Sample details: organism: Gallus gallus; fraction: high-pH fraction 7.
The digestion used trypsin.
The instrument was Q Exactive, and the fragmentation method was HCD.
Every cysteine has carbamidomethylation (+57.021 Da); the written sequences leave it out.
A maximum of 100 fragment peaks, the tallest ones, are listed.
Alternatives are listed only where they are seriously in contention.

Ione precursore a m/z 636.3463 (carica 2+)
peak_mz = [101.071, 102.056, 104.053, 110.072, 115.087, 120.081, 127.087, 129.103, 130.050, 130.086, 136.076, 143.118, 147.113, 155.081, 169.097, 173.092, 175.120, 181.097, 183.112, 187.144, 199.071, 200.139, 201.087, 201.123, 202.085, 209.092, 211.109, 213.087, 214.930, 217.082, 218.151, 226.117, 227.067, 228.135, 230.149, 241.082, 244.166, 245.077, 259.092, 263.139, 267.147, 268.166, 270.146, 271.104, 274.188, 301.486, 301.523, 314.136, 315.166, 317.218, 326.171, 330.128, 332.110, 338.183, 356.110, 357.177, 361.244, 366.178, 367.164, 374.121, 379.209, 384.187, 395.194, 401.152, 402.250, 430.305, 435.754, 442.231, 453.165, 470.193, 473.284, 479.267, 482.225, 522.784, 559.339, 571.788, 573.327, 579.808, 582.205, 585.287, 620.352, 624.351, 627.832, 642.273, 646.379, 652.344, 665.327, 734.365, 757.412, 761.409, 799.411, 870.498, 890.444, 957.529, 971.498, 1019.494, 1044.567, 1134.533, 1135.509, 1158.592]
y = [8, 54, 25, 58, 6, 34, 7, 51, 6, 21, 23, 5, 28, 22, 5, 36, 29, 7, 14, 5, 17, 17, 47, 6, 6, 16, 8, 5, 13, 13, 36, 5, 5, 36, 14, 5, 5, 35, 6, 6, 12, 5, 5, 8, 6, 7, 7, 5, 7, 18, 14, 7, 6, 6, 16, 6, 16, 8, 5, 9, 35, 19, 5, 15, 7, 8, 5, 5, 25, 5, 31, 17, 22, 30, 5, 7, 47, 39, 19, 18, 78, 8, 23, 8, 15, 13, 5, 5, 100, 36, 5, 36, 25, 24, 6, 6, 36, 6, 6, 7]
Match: LNSSLHFAQVR
Probability correct: 99%
Could also be: none found
Chemical formula: C56H90N18O16; Monoisotopic mass: 1270.6782 Da; Error: -0.1 ppm; Share of listed intensity explained: 43%; Bond coverage: 10 of 10; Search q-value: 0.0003; Protein's organism: Gallus gallus; Precursor neutral mass: 1270.678 Da; Residues whose order the peaks leave open: none
Fragment assignments: 757.412 y6, 620.352 y5, 110.072 immonium H, 579.808 y10++, 1044.567 y9, 870.498 y7, 228.135 b2, 379.209 y6++, 120.081 immonium F, 473.284 y4, 522.784 y9++, 175.120 y1, 957.529 y8, 627.832 parent-NH3++, 384.187 b4-H2O, 479.267 y8++, 200.139 a2, 183.112 internal SL-H2O, 652.344 b6, 624.351 a6, 101.071 immonium Q, 211.109 b2-NH3, 402.250 y3, 1158.592 y10, 315.166 b3, 338.183 internal SLH, 274.188 y2, 202.085 internal NS, 201.123 internal SL, 799.411 b7, 435.754 y7++